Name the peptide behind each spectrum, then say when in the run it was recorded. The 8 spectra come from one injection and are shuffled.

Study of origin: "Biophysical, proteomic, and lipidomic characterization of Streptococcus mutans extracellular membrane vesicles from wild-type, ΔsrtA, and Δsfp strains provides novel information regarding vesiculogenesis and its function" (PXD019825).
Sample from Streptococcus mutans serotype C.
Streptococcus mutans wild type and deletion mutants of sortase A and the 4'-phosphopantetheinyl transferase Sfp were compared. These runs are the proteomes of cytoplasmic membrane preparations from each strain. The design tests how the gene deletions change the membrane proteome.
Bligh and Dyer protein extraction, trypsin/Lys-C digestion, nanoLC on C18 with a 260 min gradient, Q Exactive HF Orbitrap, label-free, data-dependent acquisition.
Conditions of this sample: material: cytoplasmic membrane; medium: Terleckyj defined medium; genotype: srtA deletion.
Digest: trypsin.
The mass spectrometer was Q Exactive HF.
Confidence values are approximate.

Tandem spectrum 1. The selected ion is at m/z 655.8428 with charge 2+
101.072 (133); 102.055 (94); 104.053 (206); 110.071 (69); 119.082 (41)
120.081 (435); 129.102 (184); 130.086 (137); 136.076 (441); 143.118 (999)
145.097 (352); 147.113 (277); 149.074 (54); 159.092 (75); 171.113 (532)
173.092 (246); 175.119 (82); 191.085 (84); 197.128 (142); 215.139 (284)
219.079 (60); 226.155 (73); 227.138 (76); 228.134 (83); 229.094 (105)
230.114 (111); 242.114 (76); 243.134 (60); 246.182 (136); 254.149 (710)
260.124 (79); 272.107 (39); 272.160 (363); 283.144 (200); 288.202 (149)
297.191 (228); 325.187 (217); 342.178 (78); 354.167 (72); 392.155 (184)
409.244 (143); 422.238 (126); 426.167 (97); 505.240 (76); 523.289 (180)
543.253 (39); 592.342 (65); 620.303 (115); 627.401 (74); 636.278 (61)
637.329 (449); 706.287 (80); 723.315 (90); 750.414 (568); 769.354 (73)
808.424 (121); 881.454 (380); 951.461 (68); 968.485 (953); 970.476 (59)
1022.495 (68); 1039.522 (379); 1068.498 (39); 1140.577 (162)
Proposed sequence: GLTASMINNYVK - very high
Annotation:
147.113  y1
246.182  y2
409.244  y3
523.289  y4
637.329  y5
750.414  y6
881.454  y7
968.485  y8
1039.522  y9
1140.577  y10
171.113  b2
272.160  b3
129.102  y1-H2O
130.086  y1-NH3
620.303  y5-NH3
951.461  y8-NH3
1022.495  y9-NH3
254.149  b3-H2O
325.187  b4-H2O
143.118  a2
145.097  int TA-CO
173.092  int TA
191.085  int SM-CO
197.128  int LT-H2O
215.139  int LT
219.079  int SM
228.134  int IN
229.094  int NN
242.114  int TAS-H2O
260.124  int TAS
342.178  int INN
392.155  int NNY
505.240  int INNY
104.053  immonium M
136.076  immonium Y
Elution time: 66.1 minutes

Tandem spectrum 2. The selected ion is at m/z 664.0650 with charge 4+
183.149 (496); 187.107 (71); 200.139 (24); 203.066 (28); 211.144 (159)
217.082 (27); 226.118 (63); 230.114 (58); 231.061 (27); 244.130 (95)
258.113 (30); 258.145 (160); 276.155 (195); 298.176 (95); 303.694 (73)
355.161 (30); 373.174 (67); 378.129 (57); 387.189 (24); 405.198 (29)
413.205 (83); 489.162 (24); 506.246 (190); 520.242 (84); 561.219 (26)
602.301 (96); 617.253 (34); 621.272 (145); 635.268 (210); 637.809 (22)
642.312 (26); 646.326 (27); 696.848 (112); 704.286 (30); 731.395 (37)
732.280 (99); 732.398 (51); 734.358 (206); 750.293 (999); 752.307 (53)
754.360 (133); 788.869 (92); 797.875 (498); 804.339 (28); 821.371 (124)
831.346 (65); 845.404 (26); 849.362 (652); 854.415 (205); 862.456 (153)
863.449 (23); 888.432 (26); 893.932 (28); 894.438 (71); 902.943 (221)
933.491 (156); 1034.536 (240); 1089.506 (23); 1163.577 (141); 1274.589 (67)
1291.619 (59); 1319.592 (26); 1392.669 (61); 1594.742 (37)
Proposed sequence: KDEFDDVPLSDTQETAKLDTEEK - very high
Annotation:
276.155  y2
405.198  y3
506.246  y4
621.272  y5
734.358  y6
862.456  y7
933.491  y8
1034.536  y9
1163.577  y10
646.326  y11++
696.848  y12++
754.360  y13++
1594.742  y14
797.875  y14++
854.415  y15++
902.943  y16++
602.301  y16+++
244.130  b2
373.174  b3
520.242  b4
635.268  b5
750.293  b6
849.362  b7
258.145  y2-H2O
387.189  y3-H2O
637.809  y11-NH3++
788.869  y14-H2O++
845.404  y15-H2O++
893.932  y16-H2O++
894.438  y16-NH3++
226.118  b2-H2O
355.161  b3-H2O
617.253  b5-H2O
732.280  b6-H2O
831.346  b7-H2O
821.371  a7
183.149  int PL-CO
200.139  int AK
203.066  int SD
211.144  int PL
217.082  int DT
230.114  int TQ
231.061  int DD
298.176  int PLS
378.129  int FDD
413.205  int PLSD
642.312  int PLSDTQ
Elution time: 59.4 minutes

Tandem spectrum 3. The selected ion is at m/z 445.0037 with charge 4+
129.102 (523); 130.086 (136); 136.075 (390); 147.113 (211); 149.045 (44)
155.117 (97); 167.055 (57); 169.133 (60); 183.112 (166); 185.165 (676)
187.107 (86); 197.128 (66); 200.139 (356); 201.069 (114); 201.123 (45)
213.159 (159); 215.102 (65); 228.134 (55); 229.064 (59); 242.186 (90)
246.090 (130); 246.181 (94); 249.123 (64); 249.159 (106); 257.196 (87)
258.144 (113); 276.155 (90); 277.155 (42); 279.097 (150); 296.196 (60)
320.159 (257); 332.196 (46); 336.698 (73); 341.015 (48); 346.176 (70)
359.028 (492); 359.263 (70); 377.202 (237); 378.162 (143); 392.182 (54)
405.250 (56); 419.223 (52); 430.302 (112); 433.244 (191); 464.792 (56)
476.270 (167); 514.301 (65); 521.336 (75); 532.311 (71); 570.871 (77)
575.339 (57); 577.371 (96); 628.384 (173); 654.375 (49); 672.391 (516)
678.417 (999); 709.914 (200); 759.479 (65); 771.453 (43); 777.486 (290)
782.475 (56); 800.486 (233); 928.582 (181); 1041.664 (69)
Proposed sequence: MNLYDVIKKPVVTEK - very high
Annotation:
147.113  y1
276.155  y2
377.202  y3
476.270  y4
575.339  y5
672.391  y6
336.698  y6++
800.486  y7
928.582  y8
464.792  y8++
1041.664  y9
521.336  y9++
570.871  y10++
628.384  y11++
709.914  y12++
246.090  b2
129.102  y1-H2O
130.086  y1-NH3
258.144  y2-H2O
654.375  y6-H2O
782.475  y7-H2O
229.064  b2-NH3
296.196  int PVV
378.162  int YDV
392.182  int LYD
136.075  immonium Y
Probably co-isolated: IVTFALVK (2+, m/z 445.79): b2 213.159, y2 246.181, y3 359.263, y4 430.302, b5 532.311, y5 577.371, y6 678.417, y7 777.486
Elution time: 61.5 minutes

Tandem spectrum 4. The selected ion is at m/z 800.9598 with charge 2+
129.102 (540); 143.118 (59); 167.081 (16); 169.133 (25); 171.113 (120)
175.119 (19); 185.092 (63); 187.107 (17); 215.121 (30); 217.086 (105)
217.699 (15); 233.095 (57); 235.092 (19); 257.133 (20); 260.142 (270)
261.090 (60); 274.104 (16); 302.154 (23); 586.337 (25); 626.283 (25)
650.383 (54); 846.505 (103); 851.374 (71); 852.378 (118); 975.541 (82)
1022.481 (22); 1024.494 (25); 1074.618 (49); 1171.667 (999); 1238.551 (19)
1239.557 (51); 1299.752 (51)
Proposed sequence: AVMKPVEGTILTVSR - very high
Annotation:
175.119  y1
846.505  y8
975.541  y9
1074.618  y10
1171.667  y11
586.337  y11++
1299.752  y12
650.383  y12++
171.113  b2
302.154  b3
143.118  a2
187.107  int VS
260.142  int MK
Elution time: 52.9 minutes

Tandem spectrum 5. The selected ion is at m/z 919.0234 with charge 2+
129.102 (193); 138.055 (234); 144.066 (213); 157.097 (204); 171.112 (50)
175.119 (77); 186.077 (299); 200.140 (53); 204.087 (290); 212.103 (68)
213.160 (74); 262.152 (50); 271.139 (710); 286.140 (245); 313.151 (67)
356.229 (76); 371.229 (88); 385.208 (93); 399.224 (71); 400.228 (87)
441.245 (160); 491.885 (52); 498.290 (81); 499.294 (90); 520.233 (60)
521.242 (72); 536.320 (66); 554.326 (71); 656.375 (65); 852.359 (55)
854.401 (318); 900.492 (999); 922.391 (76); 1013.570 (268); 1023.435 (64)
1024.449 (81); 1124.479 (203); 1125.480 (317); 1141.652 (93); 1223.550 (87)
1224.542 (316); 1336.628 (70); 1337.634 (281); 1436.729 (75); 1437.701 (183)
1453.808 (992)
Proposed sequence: GVNIPNTKIPFPALAER - very high
Annotation:
175.119  y1
656.375  y6
900.492  y8
1013.570  y9
1141.652  y10
1453.808  y13
157.097  b2
271.139  b3
498.290  y9-H2O++
129.102  a2
212.103  int PN
313.151  int PNT
385.208  int ALAE
441.245  int PNTK
554.326  int PNTKI
Elution time: 79.2 minutes

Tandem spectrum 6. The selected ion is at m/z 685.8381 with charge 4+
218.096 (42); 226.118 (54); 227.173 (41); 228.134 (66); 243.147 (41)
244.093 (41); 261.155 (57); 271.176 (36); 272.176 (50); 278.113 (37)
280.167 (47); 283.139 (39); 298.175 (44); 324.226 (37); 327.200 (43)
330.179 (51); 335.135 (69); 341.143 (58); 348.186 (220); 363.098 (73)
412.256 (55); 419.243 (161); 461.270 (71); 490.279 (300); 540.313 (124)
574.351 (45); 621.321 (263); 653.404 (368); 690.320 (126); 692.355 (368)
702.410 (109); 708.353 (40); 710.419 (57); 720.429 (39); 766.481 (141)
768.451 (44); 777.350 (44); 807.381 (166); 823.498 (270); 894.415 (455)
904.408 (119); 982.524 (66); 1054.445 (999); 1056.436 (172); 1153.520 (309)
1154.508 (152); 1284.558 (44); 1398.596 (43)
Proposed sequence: NKSPLLIGLGEGYNMVC[Carbamidomethyl]SDAMAMIR - very high
Annotation:
419.243  y3
490.279  y4
621.321  y5
692.355  y6
807.381  y7
894.415  y8
1054.445  y9
1153.520  y10
1284.558  y11
1398.596  y12
243.147  b2
330.179  b3
540.313  b5
653.404  b6
327.200  b6++
766.481  b7
823.498  b8
412.256  b8++
271.176  y2-NH3
226.118  b2-NH3
227.173  int LL
228.134  int GLG
244.093  int GEG
278.113  int YN
280.167  int SPL-H2O
298.175  int SPL
324.226  int PLL
335.135  int GYN
363.098  int C[Carbamidomethyl]SD
Elution time: 123.9 minutes

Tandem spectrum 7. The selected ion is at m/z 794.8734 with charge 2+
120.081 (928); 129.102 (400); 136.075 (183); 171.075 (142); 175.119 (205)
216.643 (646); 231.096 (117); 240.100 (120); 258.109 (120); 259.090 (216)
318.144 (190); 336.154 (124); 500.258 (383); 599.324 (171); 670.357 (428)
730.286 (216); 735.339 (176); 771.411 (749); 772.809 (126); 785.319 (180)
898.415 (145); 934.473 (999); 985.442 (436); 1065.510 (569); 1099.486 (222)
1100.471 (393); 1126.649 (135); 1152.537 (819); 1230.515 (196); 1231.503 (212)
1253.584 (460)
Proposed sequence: STFTSMYTAVTSHR - very high
Annotation:
175.119  y1
500.258  y4
599.324  y5
670.357  y6
771.411  y7
934.473  y8
1065.510  y9
1152.537  y10
1253.584  y11
336.154  b3
171.075  b2-H2O
318.144  b3-H2O
120.081  immonium F
136.075  immonium Y
Elution time: 62.2 minutes

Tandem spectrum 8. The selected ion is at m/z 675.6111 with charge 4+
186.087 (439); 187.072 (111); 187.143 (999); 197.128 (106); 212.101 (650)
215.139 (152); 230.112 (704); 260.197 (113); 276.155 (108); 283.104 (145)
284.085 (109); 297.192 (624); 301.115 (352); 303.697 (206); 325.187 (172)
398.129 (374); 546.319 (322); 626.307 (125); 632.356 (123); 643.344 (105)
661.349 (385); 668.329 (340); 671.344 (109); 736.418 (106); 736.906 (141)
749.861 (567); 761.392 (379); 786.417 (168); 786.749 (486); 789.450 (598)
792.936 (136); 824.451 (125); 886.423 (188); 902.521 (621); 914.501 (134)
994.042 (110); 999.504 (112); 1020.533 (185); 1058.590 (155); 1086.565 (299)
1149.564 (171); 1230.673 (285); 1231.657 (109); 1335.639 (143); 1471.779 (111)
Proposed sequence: GATIGQDASADKILQNDVIKDTNAIK - very high
Annotation:
260.197  y2
546.319  y5
661.349  y6
789.450  y7
902.521  y8
1230.673  y11
1471.779  y13
736.418  y13++
792.936  y14++
914.501  y16++
1086.565  y20++
786.417  y22+++
230.112  b3
671.344  b14++
643.344  y6-H2O
1020.533  y19-NH3++
212.101  b3-H2O
325.187  b4-H2O
186.087  int GQ
187.072  int DA
187.143  int TI-CO
197.128  int TI-H2O
215.139  int TI
301.115  int GQD
Elution time: 70.6 minutes